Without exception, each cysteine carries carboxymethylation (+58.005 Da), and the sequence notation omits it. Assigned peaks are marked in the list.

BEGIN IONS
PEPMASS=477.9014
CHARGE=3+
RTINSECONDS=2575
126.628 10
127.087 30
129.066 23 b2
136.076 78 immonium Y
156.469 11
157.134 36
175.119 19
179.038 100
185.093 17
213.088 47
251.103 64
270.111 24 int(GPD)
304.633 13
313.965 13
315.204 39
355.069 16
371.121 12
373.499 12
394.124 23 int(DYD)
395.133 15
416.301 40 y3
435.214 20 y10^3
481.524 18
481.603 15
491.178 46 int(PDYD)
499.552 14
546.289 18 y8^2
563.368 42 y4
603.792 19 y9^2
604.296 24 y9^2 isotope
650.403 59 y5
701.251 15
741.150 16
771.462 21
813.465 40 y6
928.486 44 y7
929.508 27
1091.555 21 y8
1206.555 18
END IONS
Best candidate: AGPDYDYSFLRK
Reliability: very strong, 99%
PTMs: none; Theoretical neutral mass: 1430.6830 Da; Precursor mass error: -0.5 ppm; Share of listed intensity explained: 46%; Bonds covered: 8 of 11; Organism: Mytilus edulis; Cleavage: one end was not made by the enzyme; Order not fixed by the main ion series: A1-G2, L10-K12

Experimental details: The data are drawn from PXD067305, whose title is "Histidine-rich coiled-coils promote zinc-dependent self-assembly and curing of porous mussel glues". The sample was obtained from Mytilus edulis. Peptides were produced with trypsin as the protease. Acquisition was done on Orbitrap Fusion.